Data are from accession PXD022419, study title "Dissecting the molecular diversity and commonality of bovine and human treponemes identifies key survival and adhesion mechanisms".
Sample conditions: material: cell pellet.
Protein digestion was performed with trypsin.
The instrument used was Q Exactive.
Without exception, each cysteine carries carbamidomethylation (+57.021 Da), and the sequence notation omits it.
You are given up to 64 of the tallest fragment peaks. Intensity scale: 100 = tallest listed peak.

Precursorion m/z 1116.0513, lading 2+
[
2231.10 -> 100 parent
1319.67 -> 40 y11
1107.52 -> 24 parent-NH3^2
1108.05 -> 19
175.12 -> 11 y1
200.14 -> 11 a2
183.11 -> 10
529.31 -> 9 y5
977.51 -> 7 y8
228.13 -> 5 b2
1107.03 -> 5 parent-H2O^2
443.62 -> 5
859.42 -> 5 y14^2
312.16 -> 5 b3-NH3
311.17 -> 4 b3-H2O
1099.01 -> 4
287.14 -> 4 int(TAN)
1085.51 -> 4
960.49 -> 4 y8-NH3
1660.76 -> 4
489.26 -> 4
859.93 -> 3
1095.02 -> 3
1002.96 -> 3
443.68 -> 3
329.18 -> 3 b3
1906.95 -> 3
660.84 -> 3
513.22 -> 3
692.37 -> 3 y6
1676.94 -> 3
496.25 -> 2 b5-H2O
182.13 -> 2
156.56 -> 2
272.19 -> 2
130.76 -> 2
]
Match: QVTANPWDNIDERYPVGTR (highly likely, 90%)
Elemental formula: C97H147N29O32; Calculated mass: 2230.0767 Da; Precursor mass error: +5.1 ppm; Share of listed intensity explained: 75%; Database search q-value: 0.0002; Protein match: Cytidylate kinase (cmk, A0AA87NSD3); Position in protein: 588-606; Residues the ladder does not order: Q1-V2, A4-N5, P6-D8, N9-D11, E12-R13, P15-T18